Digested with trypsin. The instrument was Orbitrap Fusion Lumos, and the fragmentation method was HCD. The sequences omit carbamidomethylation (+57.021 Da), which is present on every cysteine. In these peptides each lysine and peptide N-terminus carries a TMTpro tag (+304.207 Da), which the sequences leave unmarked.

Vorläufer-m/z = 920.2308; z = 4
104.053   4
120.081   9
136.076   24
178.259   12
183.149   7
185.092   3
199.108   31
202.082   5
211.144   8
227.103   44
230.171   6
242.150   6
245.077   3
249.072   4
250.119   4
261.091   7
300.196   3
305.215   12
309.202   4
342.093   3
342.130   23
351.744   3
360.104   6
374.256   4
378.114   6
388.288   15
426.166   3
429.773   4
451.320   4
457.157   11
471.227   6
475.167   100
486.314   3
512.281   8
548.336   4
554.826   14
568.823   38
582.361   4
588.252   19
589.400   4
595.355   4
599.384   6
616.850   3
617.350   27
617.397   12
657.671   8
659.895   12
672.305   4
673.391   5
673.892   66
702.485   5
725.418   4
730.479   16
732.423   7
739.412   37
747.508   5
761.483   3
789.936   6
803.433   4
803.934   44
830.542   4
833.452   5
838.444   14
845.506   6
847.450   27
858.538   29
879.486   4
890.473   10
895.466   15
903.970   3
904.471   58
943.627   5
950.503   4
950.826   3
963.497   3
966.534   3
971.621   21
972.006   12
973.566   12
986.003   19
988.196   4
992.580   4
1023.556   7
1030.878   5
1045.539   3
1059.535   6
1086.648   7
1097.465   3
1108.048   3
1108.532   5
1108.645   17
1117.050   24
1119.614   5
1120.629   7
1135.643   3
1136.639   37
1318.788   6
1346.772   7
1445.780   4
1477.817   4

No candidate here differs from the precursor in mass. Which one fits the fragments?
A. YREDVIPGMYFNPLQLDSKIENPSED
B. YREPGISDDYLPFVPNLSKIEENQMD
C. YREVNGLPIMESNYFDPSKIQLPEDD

C fits best.

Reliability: fairly confident, 90%
Interpreted peaks:
- M immonium, 104.05
- F immonium, 120.08
- Y immonium, 136.08
- internal-LP-CO, 183.15
- internal-PS, 185.09
- internal-PE-CO, 199.11
- internal-SN, 202.08
- internal-LP, 211.14
- internal-PE, 227.10
- internal-IQ, 242.15
- internal-ED, 245.08
- y2, 249.07
- internal-ME, 261.09
- cleaved tag, 305.22
- internal-PED, 342.13
- y3-H2O, 360.10
- y3, 378.11
- internal-YFD, 426.17
- y4-H2O, 457.16
- internal-PIME, 471.23
- y4, 475.17
- b6²⁺, 512.28
- b7²⁺, 568.82
- y5, 588.25
- internal-PSK-H2O, 599.38
- b8²⁺, 617.35
- internal-PSK, 617.40
- internal-PIMESN, 672.31
- b9²⁺, 673.89
- internal-PSKI, 730.48
- internal-DPSK, 732.42
- b10²⁺, 739.41
- internal-SKIQ, 761.48
- b11²⁺, 803.93
- b12-H2O²⁺, 838.44
- b12²⁺, 847.45
- internal-PSKIQ, 858.54
- b13-H2O²⁺, 895.47
- b13²⁺, 904.47
- b19³⁺, 950.50
- b5, 966.53
- internal-PSKIQL, 971.62
- b14²⁺, 986.00
- b20³⁺, 988.20
- b6, 1023.56
- b21³⁺, 1030.88
- b15²⁺, 1059.54
- b16-H2O²⁺, 1108.05
- b16-NH3²⁺, 1108.53
- a7, 1108.65
- b16²⁺, 1117.05
- b7-NH3, 1119.61
- b7, 1136.64
- a9, 1318.79
- b9, 1346.77
- y10, 1445.78
- b10, 1477.82